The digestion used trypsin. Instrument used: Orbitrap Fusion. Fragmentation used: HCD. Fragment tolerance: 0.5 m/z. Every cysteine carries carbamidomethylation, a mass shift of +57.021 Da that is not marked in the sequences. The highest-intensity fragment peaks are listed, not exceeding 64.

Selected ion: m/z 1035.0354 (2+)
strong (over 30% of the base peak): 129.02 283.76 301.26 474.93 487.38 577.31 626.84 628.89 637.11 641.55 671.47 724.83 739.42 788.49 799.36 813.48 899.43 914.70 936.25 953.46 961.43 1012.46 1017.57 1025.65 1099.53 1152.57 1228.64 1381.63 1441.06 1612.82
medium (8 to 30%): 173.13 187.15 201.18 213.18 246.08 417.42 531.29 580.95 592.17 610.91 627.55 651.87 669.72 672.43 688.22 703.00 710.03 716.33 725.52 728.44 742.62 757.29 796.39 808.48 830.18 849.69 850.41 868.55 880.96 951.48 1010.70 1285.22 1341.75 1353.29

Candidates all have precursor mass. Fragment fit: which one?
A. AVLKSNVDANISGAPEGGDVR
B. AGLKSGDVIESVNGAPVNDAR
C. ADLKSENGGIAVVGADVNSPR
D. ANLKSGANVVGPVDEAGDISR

Pick B, AGLKSGDVIESVNGAPVNDAR.

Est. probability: 99%
Assignments: 129.02: b2 | 246.08: y2 | 474.93: y4 | 671.47: y6 or y13++ | 728.44: b8 | 742.62: y7 | 799.36: y8 | 813.48: a9 | 850.41: y17++ | 914.70: y18++ | 1012.46: y10 | 1025.65: parent-H2O++ | 1099.53: y11 | 1228.64: y12 | 1341.75: y13 | 1441.06: y14 | 1612.82: y16